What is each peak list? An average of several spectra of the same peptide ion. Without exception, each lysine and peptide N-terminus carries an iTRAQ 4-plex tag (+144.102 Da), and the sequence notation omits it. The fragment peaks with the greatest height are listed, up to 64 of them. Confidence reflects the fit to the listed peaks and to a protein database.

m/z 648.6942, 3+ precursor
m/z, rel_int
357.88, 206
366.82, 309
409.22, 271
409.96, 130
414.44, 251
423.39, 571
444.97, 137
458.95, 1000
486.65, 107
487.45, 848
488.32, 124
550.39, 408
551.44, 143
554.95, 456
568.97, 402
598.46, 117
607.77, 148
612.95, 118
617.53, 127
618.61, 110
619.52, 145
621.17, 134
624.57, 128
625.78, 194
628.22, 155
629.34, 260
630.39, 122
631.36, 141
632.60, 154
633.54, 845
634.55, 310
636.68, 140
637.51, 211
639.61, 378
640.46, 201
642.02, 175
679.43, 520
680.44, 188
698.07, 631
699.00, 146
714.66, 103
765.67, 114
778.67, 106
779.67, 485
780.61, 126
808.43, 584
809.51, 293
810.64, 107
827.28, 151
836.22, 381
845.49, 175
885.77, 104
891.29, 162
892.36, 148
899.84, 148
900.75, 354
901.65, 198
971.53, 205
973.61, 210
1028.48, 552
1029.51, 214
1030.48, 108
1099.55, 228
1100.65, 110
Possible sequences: {"EKVSLAGYEEYIVR": "99%"}
Mods: only the fixed ones
Elemental formula: C83[13C]6H142N20[15N]2O26
Share of listed intensity explained: 58%
Cleavages seen: 9 of 13
From protein: Ketol-acid reductoisomerase, chloroplastic (At3g58610, Q05758)
Location: 90-103
Taxon: Arabidopsis thaliana
Residues the ladder does not order: E1-S4, I12-V13
Peak annotations: 458.95 = b6++, 487.45 = b7++, 633.54 = b9++, 698.07 = b10++, 808.43 = y6+, 423.39 = b5++, 1028.48 = y8+, 679.43 = y5+, 779.67 = b11++, 550.39 = y4+, 568.97 = b8++, 836.22 = y13++ or b12++, 366.82 = b4++, 809.51 = y6+ 13C, 1099.55 = y9+, 1029.51 = y8+ 13C, 973.61 = b7+, 971.53 = y7+, 680.44 = y5+ 13C, 845.49 = b5+, 551.44 = y4+ 13C, 617.53 = a3+, 1100.65 = y9+ 13C, 885.77 = b13++

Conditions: Derived from Arabidopsis thaliana. Fragmentation | CID. The fragment scans are low resolution (about ±0.5 m/z).